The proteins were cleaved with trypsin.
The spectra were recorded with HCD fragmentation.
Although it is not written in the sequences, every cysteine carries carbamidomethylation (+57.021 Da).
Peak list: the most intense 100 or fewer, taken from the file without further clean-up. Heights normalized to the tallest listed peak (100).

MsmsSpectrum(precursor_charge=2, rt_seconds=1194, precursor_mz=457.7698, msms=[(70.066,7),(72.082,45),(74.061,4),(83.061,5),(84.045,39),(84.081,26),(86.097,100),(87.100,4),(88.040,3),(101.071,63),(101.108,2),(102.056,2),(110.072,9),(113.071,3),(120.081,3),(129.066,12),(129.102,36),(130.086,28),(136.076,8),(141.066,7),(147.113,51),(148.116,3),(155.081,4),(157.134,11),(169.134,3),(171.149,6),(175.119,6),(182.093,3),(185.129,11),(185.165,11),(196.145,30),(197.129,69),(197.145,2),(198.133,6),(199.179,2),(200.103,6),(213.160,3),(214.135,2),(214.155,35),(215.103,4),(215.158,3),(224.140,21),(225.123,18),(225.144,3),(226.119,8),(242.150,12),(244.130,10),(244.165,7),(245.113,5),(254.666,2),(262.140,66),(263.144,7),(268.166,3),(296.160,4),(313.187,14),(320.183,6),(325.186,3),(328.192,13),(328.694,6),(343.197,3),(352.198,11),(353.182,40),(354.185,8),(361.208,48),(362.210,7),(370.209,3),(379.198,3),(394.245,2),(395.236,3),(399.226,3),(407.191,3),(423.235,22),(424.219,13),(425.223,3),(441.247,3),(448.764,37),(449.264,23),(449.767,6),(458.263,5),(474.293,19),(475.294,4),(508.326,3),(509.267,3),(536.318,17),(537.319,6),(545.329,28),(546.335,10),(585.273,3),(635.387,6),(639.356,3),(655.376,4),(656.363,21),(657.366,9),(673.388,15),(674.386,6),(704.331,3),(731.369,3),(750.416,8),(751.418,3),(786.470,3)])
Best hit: QLQAIVDK
How sure: 99%
Mods: none
Chemical formula: C40H71N11O13
Monoisotopic mass: 913.5233 Da
Error: +1.9 ppm
Share of listed intensity explained: 80%
Bond coverage: 7 of 7
Observed mass: 913.525 Da
Order not shown by the fragments: none
Annotated peaks:
| m/z | ion |
|---|---|
| 72.082 | Imm-V |
| 84.045 | Imm-Q-NH3 |
| 84.081 | Imm-K-NH3 |
| 86.097 | Imm-L/I |
| 87.100 | Imm-L/I isotope |
| 88.040 | Imm-D |
| 101.071 | a1 |
| 101.108 | Imm-K |
| 129.102 | y1-H2O |
| 130.086 | y1-NH3 |
| 147.113 | y1 |
| 148.116 | y1 isotope |
| 157.134 | internal AI-CO |
| 185.129 | internal AI |
| 185.165 | internal IV-CO |
| 200.103 | internal QA |
| 213.160 | internal IV |
| 214.155 | a2 |
| 215.103 | internal VD |
| 215.158 | a2 isotope |
| 224.140 | b2-H2O |
| 225.123 | b2-NH3 |
| 225.144 | b2-H2O isotope |
| 242.150 | b2 |
| 244.130 | y2-H2O |
| 245.113 | y2-NH3 |
| 262.140 | y2 |
| 263.144 | y2 isotope |
| 313.187 | internal LQA |
| 328.192 | y6-H2O^2 |
| 328.694 | y6-H2O^2 isotope |
| 343.197 | y3-H2O |
| 352.198 | b3-H2O |
| 353.182 | b3-NH3 |
| 354.185 | b3-NH3 isotope |
| 361.208 | y3 |
| 362.210 | y3 isotope |
| 370.209 | b3 |
| 399.226 | internal AIVD |
| 423.235 | b4-H2O |
| 424.219 | b4-NH3 |
| 425.223 | b4-NH3 isotope |
| 441.247 | b4 |
| 448.764 | precursor-H2O^2 |
| 449.264 | precursor-H2O^2 isotope |
| 449.767 | precursor-H2O^2 2nd isotope |
| 474.293 | y4 |
| 475.294 | y4 isotope |
| 536.318 | b5-H2O |
| 537.319 | b5-H2O isotope |
| 545.329 | y5 |
| 546.335 | y5 isotope |
| 635.387 | b6-H2O |
| 655.376 | y6-H2O |
| 656.363 | y6-NH3 |
| 657.366 | y6-NH3 isotope |
| 673.388 | y6 |
| 674.386 | y6 isotope |
| 750.416 | b7-H2O |
| 751.418 | b7-H2O isotope |
| 786.470 | y7 |